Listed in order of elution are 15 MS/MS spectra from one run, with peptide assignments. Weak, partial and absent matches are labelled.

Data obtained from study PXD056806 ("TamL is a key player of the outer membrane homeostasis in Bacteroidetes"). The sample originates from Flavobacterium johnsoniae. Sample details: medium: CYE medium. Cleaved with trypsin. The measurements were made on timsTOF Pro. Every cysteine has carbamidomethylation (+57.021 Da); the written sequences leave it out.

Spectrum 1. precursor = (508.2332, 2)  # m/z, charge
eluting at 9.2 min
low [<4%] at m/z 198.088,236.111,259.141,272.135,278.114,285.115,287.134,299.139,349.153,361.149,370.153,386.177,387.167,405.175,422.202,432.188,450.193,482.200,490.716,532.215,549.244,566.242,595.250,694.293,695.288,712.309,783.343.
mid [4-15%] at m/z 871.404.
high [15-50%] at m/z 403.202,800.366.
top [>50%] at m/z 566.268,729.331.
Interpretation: GSAAYYNNR, probability 99%
Elemental formula: C43H62N14O15
Calculated mass: 1014.4519 Da
Explained intensity: 93%
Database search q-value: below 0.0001
Stretches of unproven order: G1-S2, N7-R9
Labelled peaks: {"b3-18": 198.088, "a4": 259.141, "y2-17": 272.135, "internal YN": 278.114, "b4": 287.134, "y3-17": 386.177, "y3": 403.202, "a5": 422.202, "b5-18": 432.188, "b5": 450.193, "y4-17": 549.244, "y4": 566.268, "b6-18": 595.250, "y5-17": 712.309, "y5": 729.331, "y6-17": 783.343, "y6": 800.366, "y7": 871.404}

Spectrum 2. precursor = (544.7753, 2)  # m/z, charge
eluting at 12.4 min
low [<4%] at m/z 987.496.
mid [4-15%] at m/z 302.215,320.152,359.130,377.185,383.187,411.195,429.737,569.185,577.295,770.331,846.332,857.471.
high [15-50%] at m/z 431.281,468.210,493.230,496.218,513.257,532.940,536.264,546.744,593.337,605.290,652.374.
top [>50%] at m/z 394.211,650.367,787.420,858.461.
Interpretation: TEAAM[+15.9949]THLAK, probability 90%
Elemental formula: C45H77N13O16S
Calculated mass: 1087.5332 Da
Explained intensity: 38%
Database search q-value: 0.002
Stretches of unproven order: A4-K10
Labelled peaks: {"y7(2+)": 394.211, "y8(2+)": 429.737, "prec-17(2+)": 536.264, "y7": 787.420, "y8": 858.461, "y9": 987.496}

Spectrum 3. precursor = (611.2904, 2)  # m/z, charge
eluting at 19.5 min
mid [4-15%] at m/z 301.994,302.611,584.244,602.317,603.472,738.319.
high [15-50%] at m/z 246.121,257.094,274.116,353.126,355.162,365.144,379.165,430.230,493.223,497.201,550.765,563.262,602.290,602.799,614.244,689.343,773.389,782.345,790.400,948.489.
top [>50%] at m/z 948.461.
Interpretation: SWGTTSTAPDAK, probability 90%
Elemental formula: C52H80N14O20
Calculated mass: 1220.5673 Da
Explained intensity: 45%
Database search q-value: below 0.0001
Stretches of unproven order: S1-W2, G3-T4, T7-A8, P9-K12
Labelled peaks: {"a2": 246.121, "b2": 274.116, "internal APDA": 355.162, "y4": 430.230, "prec-18(2+)": 602.290, "y6": 602.317, "y7": 689.343, "y8": 790.400, "y10": 948.461}

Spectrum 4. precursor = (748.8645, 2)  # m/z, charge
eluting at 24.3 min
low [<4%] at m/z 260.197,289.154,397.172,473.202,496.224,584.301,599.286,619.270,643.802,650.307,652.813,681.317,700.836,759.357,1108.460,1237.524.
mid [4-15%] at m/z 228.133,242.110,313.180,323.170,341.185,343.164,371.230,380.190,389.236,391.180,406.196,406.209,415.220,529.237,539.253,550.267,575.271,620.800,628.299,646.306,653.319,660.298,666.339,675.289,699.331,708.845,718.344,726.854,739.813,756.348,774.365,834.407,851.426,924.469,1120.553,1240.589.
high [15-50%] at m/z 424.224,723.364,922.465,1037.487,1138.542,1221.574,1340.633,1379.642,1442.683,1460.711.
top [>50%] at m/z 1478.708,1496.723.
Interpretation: VGTTTDAQGNYEIK, probability 99%
Elemental formula: C63H101N17O25
Calculated mass: 1495.7155 Da
Explained intensity: 56%
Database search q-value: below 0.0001
Stretches of unproven order: N10-Y11, I13-K14
Labelled peaks: {"y2": 260.197, "b4-18": 341.185, "y3-18": 371.230, "y3": 389.236, "internal YEI": 406.196, "b6": 575.271, "b7-18": 628.299, "b7": 646.306, "y5": 666.339, "y13(2+)": 699.331, "y6": 723.364, "b8-18": 756.348, "b8": 774.365, "y7-17": 834.407, "y7": 851.426, "y8": 922.465, "y9": 1037.487, "y10": 1138.542, "y11-18": 1221.574, "b12": 1237.524, "y12": 1340.633, "y13-18": 1379.642, "prec": 1496.723}

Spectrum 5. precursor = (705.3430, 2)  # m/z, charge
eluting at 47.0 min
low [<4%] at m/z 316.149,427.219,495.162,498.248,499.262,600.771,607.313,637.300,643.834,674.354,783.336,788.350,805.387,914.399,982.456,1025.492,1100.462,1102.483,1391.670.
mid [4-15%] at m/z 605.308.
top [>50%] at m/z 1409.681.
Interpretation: RGVDYVDFAPDR, probability 60%
Labelled peaks: {"y5": 605.308, "b7-17": 788.350, "b7": 805.387, "y8": 982.456, "prec": 1409.681}

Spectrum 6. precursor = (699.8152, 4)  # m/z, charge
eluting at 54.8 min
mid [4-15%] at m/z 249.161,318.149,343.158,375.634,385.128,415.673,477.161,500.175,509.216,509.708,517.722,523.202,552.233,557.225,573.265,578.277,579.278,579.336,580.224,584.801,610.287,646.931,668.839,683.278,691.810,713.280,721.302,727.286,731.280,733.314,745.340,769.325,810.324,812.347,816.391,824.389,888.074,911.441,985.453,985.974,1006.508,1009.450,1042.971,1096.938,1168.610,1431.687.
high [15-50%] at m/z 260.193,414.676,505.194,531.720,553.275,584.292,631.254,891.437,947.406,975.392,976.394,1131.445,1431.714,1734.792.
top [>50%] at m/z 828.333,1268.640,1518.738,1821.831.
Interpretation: TNIHSCDFSSESYTYISEGDKDLK, probability 90%
Elemental formula: C119H178N30O46S
Calculated mass: 2795.2232 Da
Explained intensity: 60%
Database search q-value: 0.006
Stretches of unproven order: T1-S5, C6-D7, Y15-I16, S17-D22, L23-K24
Labelled peaks: {"y2": 260.193, "internal HSC": 385.128, "b7(2+)": 414.676, "b9-17(2+)": 523.202, "b9(2+)": 531.720, "b5": 553.275, "y10(2+)": 584.292, "b11-17(2+)": 631.254, "b12(2+)": 683.278, "b7-18": 810.324, "y14(2+)": 824.389, "b7": 828.333, "y8": 891.437, "a8": 947.406, "b8": 975.392, "b10-18": 1131.445, "y11": 1268.640, "y12": 1431.687, "y13": 1518.738, "y15": 1734.792, "y16": 1821.831}

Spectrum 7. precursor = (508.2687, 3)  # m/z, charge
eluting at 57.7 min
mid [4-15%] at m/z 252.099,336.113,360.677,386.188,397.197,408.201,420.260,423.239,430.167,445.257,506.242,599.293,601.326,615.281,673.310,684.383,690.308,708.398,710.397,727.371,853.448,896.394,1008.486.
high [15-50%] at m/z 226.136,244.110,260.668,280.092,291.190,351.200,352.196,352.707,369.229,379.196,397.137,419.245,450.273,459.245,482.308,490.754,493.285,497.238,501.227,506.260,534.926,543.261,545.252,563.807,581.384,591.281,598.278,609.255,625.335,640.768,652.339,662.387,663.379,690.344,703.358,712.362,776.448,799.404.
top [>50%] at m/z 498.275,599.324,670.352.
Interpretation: VKNGPLDEATFFGK, probability 90%
Elemental formula: C70H107N17O21
Calculated mass: 1521.7827 Da
Explained intensity: 20%
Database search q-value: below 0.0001
Stretches of unproven order: K2-D7, F12-K14
Labelled peaks: {"y3": 351.200, "y4": 498.275, "y5": 599.324, "y13-18(2+)": 703.358, "y13(2+)": 712.362, "y7": 799.404, "b8": 853.448}

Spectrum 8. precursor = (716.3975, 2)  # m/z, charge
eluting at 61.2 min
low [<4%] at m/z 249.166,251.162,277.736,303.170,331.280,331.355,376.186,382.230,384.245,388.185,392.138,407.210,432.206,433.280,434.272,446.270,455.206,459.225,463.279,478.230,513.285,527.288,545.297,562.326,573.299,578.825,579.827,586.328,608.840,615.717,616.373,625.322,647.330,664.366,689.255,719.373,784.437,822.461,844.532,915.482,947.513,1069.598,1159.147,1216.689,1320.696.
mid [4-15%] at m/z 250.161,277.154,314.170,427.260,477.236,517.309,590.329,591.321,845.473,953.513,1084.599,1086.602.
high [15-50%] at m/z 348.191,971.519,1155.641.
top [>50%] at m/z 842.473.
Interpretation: IYAIEPEVAVATR, probability 99%
Elemental formula: C65H106N16O20
Calculated mass: 1430.7769 Da
Explained intensity: 64%
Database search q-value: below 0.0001
Stretches of unproven order: I1-Y2, P6-E7, V10-R13
Labelled peaks: {"b2": 277.154, "internal AIE": 314.170, "b3": 348.191, "y4": 446.270, "internal YAIE": 477.236, "y5": 517.309, "y6": 616.373, "y8": 842.473, "b8": 915.482, "y9-18": 953.513, "y9": 971.519, "y10": 1084.599, "y11": 1155.641}

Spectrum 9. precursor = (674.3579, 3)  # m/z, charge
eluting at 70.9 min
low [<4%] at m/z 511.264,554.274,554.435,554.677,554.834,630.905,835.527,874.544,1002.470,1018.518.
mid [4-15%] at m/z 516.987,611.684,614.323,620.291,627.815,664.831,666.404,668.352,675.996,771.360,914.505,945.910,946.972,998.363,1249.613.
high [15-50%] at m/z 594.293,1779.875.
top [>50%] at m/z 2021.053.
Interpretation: KLPQIDGSMHFTASTFLK, probability 60%
Labelled peaks: {"b10(2+)": 554.274, "b11(2+)": 627.815, "prec-18(3+)": 668.352, "y8": 914.505, "y17(2+)": 946.972, "y16": 1779.875, "prec": 2021.053}

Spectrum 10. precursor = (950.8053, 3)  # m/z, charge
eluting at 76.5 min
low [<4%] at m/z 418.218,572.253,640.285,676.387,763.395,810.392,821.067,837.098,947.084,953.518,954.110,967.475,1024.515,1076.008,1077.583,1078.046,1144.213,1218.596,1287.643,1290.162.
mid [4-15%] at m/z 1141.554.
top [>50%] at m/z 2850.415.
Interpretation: ICASHAGLTLGEDGATHQILEDIGLMK, probability 60%
Labelled peaks: {"b6": 640.285, "y14(2+)": 763.395, "b8": 810.392, "b10": 1024.515, "prec": 2850.415}

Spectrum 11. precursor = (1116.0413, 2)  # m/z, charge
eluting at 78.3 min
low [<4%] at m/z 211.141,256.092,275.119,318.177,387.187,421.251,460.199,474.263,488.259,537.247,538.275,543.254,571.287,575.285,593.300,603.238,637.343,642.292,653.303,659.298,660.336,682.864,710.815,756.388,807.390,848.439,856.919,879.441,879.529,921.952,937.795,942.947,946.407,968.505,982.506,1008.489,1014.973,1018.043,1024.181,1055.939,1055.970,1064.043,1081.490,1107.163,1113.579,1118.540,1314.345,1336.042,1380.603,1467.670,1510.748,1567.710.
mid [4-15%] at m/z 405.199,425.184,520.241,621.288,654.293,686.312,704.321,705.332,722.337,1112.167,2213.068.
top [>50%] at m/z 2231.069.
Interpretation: GFSVETTPFGSIENQVIM[+15.9949]MK, probability 45%; alternatively GFSVETTPFGSIENQVIMM[+15.9949]K, probability 40%
These differ only in where the modification sits.
Labelled peaks, taking the likeliest candidate: {"y3": 425.184, "b5": 520.241, "y4": 538.275, "b6": 621.288, "y5": 637.343, "b7-18": 704.321, "b7": 722.337, "y7": 879.441, "y8": 1008.489, "prec": 2231.069}

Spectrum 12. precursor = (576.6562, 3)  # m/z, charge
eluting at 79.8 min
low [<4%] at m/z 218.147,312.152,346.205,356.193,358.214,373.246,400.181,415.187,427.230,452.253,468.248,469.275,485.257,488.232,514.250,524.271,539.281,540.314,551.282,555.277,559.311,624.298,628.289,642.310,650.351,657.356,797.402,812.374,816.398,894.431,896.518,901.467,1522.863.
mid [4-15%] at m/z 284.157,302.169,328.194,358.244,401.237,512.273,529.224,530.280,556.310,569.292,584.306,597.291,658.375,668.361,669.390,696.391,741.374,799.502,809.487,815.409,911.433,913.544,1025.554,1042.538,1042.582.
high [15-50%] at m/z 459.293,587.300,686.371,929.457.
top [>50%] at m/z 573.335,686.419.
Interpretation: TSLVEGVENILNLQAK, probability 99%
Elemental formula: C75H130N20O26
Calculated mass: 1726.9465 Da
Explained intensity: 78%
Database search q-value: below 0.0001
Stretches of unproven order: T1-L3, A15-K16
Labelled peaks: {"y2": 218.147, "b3-18": 284.157, "b3": 302.169, "y3-18": 328.194, "y3": 346.205, "internal NLQ": 356.193, "a4": 373.246, "internal GVEN": 400.181, "b4": 401.237, "internal NLQA": 427.230, "y4": 459.293, "internal LNLQ": 469.275, "b5-18": 512.273, "b5": 530.280, "y5-17": 556.310, "a6": 559.311, "b6-18": 569.292, "y5": 573.335, "b6": 587.300, "a7": 658.375, "b7-18": 668.361, "y6-17": 669.390, "b7": 686.371, "y6": 686.419, "b8-18": 797.402, "y7": 799.502, "b8": 815.409, "y8-17": 896.518, "b9-18": 911.433, "y8": 913.544, "b9": 929.457, "y9-17": 1025.554, "b10": 1042.538, "y9": 1042.582, "y14-17": 1522.863}

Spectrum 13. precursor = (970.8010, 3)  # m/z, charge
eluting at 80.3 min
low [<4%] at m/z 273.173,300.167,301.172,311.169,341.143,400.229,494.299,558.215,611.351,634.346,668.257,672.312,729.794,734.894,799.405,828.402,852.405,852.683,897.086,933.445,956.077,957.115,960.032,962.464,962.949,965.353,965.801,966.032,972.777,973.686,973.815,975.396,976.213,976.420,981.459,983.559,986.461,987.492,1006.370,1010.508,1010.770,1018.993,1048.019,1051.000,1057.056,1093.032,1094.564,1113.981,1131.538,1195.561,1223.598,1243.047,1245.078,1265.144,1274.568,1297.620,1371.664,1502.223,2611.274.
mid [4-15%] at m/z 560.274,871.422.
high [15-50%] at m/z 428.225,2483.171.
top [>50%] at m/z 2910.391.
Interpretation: IWQPSDFLPNSEGENFFEEVKELR, probability 60%
Labelled peaks: {"y4(2+)": 273.173, "b2": 300.167, "a3": 400.229, "b3": 428.225, "internal PSDFL": 560.274, "y16(2+)": 962.464, "b8": 987.492, "y17(2+)": 1018.993, "y22-17(2+)": 1297.620, "y21": 2483.171, "y22": 2611.274, "prec": 2910.391}

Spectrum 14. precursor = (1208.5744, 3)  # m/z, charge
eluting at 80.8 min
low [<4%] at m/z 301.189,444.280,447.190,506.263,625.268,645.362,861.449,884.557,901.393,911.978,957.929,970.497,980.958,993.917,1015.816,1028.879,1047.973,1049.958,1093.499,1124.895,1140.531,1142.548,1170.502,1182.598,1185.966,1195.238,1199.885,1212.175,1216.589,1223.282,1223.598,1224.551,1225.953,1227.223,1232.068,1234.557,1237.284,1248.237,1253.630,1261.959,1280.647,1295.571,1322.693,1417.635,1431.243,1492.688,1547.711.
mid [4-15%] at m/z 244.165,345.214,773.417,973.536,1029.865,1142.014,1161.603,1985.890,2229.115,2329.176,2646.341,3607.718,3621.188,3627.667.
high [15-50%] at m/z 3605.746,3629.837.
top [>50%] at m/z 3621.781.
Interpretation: TFNFDPDTQEYTDLNLALSNYTSSIQNSVTPK, probability 90%
Elemental formula: C159H239N39O58
Calculated mass: 3622.6951 Da
Explained intensity: 17%
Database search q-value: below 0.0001
Stretches of unproven order: T1-D5, P6-N15, L16-A17, L18-Y21, T22-S23, S24-I25, N27-S28, P31-K32
Labelled peaks: {"y2": 244.165, "y3": 345.214, "y4": 444.280, "b5": 625.268, "y6": 645.362, "y7": 773.417, "y17(2+)": 911.978, "y9": 973.536, "y11": 1161.603, "b17": 1985.890}

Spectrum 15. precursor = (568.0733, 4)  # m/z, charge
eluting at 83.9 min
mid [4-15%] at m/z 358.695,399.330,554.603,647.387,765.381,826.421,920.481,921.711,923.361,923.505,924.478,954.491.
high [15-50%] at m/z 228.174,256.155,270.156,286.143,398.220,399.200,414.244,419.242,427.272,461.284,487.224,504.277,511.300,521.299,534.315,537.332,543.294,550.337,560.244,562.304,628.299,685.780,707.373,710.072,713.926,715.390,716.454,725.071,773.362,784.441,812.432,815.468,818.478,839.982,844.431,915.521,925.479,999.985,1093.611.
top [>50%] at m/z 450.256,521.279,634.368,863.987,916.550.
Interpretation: VWKEPGFFLLHPLAIAAFGR, probability 90%
Elemental formula: C113H165N27O23
Calculated mass: 2268.2572 Da
Explained intensity: 27%
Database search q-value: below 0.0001
Stretches of unproven order: V1-K3, G6-F7, F8-H11, L13-A14, A16-R20
Labelled peaks: {"b3": 414.244, "internal LLHP": 461.284, "internal FLLH": 511.300, "y5": 521.279, "b4": 543.294, "y6": 634.368, "y15(2+)": 815.468, "y8": 818.478, "b7-18": 826.421, "b7": 844.431, "y16(2+)": 863.987, "y9": 915.521}